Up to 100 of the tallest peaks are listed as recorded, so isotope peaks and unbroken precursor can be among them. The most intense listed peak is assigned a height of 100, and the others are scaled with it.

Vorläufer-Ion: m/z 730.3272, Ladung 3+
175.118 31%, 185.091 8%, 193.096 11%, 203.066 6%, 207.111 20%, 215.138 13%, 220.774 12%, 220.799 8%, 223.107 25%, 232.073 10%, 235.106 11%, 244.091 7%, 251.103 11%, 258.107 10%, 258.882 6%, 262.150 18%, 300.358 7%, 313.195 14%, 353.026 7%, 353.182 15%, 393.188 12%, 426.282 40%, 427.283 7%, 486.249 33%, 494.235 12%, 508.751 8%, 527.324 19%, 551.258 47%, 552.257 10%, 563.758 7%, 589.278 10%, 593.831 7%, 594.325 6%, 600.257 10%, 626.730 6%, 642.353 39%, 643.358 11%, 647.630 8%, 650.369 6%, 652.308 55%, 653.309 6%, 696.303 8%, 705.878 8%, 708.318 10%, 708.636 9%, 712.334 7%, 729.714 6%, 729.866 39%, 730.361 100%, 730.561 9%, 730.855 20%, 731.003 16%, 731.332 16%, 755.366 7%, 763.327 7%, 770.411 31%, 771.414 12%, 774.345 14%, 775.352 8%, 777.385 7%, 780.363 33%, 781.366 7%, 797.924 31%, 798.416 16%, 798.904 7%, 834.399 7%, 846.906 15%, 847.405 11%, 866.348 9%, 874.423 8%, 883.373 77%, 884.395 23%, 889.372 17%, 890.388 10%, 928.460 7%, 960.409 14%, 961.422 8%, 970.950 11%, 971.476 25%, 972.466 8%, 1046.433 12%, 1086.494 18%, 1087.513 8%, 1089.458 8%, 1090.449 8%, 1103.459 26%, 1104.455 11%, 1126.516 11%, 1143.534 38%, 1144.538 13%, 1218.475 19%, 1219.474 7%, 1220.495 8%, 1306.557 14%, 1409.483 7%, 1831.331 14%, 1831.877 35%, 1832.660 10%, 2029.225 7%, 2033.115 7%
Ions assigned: 175.118 = y1; 262.150 = y2; 393.188 = y3; 494.235 = y4; 551.258 = y5; 652.308 = y6; 780.363 = y7; 883.373 = y8; 1046.433 = y9; 1103.459 = y10; 1218.475 = y11; 313.195 = b3; 426.282 = b4; 527.324 = b5; 642.353 = b6; 770.411 = b7; 971.476 = b9; 486.249 = b9^2+; 1086.494 = b10; 1143.534 = b11; 763.327 = y7-17; 866.348 = y8-17; 1126.516 = b11-17; 563.758 = b11-17^2+; 696.303 = b13-18^2+; 890.388 = b17-17^2+; 203.066 = internal SD; 215.138 = internal IT; 232.073 = internal CQ; 244.091 = internal DQ; 427.283 = b4 iso1; 552.257 = y5 iso1; 643.358 = b6 iso1; 653.309 = y6 iso1; 771.414 = b7 iso1; 781.366 = y7 iso1; 1104.455 = y10 iso1; 1144.538 = b11 iso1; 1219.474 = y11 iso1
Peptide candidates:
1. RGVITDQNSDGYCQTGTMSR, 0.99
PTMs: none
Chemical formula: C86H141N29O34S2
Mass error: -1.8 ppm
Explained intensity: 49%
Backbone bonds with an ion: 16 of 19
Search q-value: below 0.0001
Protein match: Desmoplakin (DSP, P15924)
Residues: 45-64
Residues the ladder does not order: R1-V3, N8-S9

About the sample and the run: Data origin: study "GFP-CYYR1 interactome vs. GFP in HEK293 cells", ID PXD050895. Source organism: Homo sapiens. The sample: strain: HEK293; material: cell lysate; extract: GFP-Trap affinity pull-down. Proteolysis was carried out with trypsin. Mass spectrometer: Q Exactive HF-X. Fragmentation method: HCD.